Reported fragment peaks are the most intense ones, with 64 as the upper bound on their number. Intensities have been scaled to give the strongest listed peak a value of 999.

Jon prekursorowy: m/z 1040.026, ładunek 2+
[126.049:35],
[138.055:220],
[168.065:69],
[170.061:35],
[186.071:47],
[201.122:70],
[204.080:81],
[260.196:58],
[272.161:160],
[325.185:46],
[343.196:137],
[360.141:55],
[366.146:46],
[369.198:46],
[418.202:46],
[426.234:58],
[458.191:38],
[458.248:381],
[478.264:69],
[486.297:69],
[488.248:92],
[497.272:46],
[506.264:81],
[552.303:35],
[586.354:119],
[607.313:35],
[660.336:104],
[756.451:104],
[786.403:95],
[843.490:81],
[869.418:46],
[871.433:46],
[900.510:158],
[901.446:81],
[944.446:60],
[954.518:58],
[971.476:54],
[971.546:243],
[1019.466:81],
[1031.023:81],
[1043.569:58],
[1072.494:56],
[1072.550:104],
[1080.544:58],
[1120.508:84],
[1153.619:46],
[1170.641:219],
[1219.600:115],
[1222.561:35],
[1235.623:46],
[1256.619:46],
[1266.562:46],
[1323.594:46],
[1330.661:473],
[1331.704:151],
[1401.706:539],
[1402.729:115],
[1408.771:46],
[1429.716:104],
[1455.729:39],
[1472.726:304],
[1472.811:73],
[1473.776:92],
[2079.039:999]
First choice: SLAAYTAAC[+57.0215]QAAGSAVKPWR
Chance of being right: 99%
Bond coverage: 14 of 19
Peak identities:
[126.049:35] unknown,
[138.055:220] unknown,
[168.065:69] unknown,
[170.061:35] unknown,
[186.071:47] unknown,
[201.122:70] b2+,
[204.080:81] unknown,
[260.196:58] unknown,
[272.161:160] b3+,
[325.185:46] b4-H2O+,
[343.196:137] b4+,
[360.141:55] unknown,
[366.146:46] unknown,
[369.198:46] unknown,
[418.202:46] unknown,
[426.234:58] unknown,
[458.191:38] unknown,
[458.248:381] y3+,
[478.264:69] a5+,
[486.297:69] unknown,
[488.248:92] b5-H2O+,
[497.272:46] unknown,
[506.264:81] b5+,
[552.303:35] unknown,
[586.354:119] y4+,
[607.313:35] b6+,
[660.336:104] b7-H2O+,
[756.451:104] y6+,
[786.403:95] unknown,
[843.490:81] y7+,
[869.418:46] unknown,
[871.433:46] unknown,
[900.510:158] y8+,
[901.446:81] unknown,
[944.446:60] b19-NH3++,
[954.518:58] y9-NH3+,
[971.476:54] unknown,
[971.546:243] y9+,
[1019.466:81] b10-H2O+,
[1031.023:81] prec-H2O++,
[1043.569:58] unknown,
[1072.494:56] unknown,
[1072.550:104] unknown,
[1080.544:58] unknown,
[1120.508:84] unknown,
[1153.619:46] y11-NH3+,
[1170.641:219] y11+,
[1219.600:115] unknown,
[1222.561:35] unknown,
[1235.623:46] unknown,
[1256.619:46] unknown,
[1266.562:46] unknown,
[1323.594:46] b14+,
[1330.661:473] y12+,
[1331.704:151] unknown,
[1401.706:539] y13+,
[1402.729:115] unknown,
[1408.771:46] unknown,
[1429.716:104] unknown,
[1455.729:39] y14-NH3+,
[1472.726:304] y14+,
[1472.811:73] unknown,
[1473.776:92] unknown,
[2079.039:999] prec+

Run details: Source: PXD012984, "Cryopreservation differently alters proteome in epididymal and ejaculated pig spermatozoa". Origin (species): Sus scrofa domesticus. Conditions of this sample: material: spermatozoa. Cleavage enzyme: trypsin. Measurements were performed with TripleTOF 5600 as the instrument.